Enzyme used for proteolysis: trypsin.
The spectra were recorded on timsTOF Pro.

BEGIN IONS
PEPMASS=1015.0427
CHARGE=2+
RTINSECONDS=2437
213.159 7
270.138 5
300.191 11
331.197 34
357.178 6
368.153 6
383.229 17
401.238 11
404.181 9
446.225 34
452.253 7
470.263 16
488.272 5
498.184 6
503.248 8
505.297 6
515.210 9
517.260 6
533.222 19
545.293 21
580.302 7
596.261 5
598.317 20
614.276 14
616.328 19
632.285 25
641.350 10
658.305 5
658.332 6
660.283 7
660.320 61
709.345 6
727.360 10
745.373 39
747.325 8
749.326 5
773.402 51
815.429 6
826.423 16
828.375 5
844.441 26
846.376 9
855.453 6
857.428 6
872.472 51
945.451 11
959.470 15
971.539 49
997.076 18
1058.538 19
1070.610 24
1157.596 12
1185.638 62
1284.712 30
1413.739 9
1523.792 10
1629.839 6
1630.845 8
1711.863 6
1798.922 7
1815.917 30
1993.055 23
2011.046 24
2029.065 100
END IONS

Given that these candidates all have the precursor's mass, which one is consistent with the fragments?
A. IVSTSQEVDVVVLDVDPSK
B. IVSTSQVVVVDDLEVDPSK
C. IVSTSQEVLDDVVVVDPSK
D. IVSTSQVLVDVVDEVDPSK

(A)
b and y ions matched in the spectrum: 21 for A, 9 for B, 13 for C and 9 for D.

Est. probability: 0.99
Peak annotations: 213.16 -> b2, 300.19 -> b3, 331.20 -> y3, 357.18 -> int. QEV, 383.23 -> b4-H2O, 401.24 -> b4, 446.23 -> y4, 470.26 -> b5-H2O, 488.27 -> b5, 545.29 -> y5, 598.32 -> b6-H2O, 616.33 -> b6, 660.32 -> y6, 727.36 -> b7-H2O, 745.37 -> b7, 773.40 -> y7, 826.42 -> b8-H2O, 844.44 -> b8, 855.45 -> y8-NH3, 872.47 -> y8, 959.47 -> b9, 971.54 -> y9, 1058.54 -> b10, 1070.61 -> y10, 1157.60 -> b11, 1185.64 -> y11, 1284.71 -> y12, 1413.74 -> y13, 1523.79 -> y14-H2O, 1711.86 -> y16-H2O, 1798.92 -> y17-H2O, 2029.07 -> prec